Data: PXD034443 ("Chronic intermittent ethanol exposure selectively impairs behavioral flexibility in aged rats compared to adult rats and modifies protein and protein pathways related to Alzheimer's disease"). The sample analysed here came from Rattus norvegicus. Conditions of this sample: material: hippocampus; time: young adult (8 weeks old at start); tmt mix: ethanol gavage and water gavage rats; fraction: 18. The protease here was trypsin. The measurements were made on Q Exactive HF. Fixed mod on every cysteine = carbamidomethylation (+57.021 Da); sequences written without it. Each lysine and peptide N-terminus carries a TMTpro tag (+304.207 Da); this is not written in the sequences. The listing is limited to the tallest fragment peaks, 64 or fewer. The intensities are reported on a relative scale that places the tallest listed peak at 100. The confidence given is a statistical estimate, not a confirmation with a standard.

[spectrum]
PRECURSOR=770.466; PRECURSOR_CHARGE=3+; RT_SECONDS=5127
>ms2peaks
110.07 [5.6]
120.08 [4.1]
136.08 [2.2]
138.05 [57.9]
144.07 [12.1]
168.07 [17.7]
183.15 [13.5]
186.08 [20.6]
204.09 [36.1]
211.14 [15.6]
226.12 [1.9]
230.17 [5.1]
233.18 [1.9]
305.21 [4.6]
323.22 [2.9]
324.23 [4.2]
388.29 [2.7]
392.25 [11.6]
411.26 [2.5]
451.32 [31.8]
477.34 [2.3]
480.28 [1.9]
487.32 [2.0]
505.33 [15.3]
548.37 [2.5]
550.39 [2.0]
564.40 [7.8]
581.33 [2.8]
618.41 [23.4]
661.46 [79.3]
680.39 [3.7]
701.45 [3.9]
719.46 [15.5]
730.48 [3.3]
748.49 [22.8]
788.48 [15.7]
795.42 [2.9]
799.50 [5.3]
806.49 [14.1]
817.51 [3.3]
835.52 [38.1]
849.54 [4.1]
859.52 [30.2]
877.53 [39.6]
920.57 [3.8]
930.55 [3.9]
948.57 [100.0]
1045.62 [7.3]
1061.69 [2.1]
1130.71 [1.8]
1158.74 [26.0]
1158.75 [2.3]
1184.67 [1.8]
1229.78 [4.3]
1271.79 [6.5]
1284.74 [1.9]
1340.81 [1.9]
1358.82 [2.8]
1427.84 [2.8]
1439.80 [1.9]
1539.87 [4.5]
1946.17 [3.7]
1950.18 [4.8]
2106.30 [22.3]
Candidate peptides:
1) SIITSAAPLISSPLK and O-linked sugar of composition HexNAc1 (+203.079 Da), position not fixed by the fragments (prob. 90%)
Observed mass: 2308.376 Da
Peak identities:
* 451.32 = y1
* 564.40 = y2
* 661.46 = y3
* 748.49 = y4
* 835.52 = y5
* 1061.69 = y7
* 1158.74 = y8
* 1229.78 = y9
* 392.25 = b1
* 505.33 = b2
* 618.41 = b3
* 719.46 = b4
* 806.49 = b5
* 877.53 = b6
* 948.57 = b7
* 1045.62 = b8
* 1271.79 = b10
* 1358.82 = b11
* 730.48 = y4-H2O
* 817.51 = y5-H2O
* 487.32 = b2-H2O
* 701.45 = b4-H2O
* 788.48 = b5-H2O
* 859.52 = b6-H2O
* 930.55 = b7-H2O
* 1340.81 = b11-H2O
* 1427.84 = b12-H2O
* 477.34 = a2
* 849.54 = a6
* 920.57 = a7
* 138.05 = HexNAc fragment
* 144.07 = HexNAc fragment
* 168.07 = HexNAc-2H2O
* 186.08 = HexNAc-H2O
* 204.09 = HexNAc
* 2106.30 = Y0
* 183.15 = int(PL-CO)
* 211.14 = int(PL)
* 324.23 = int(PLI)
* 411.26 = int(PLIS)
* 305.21 = tag ion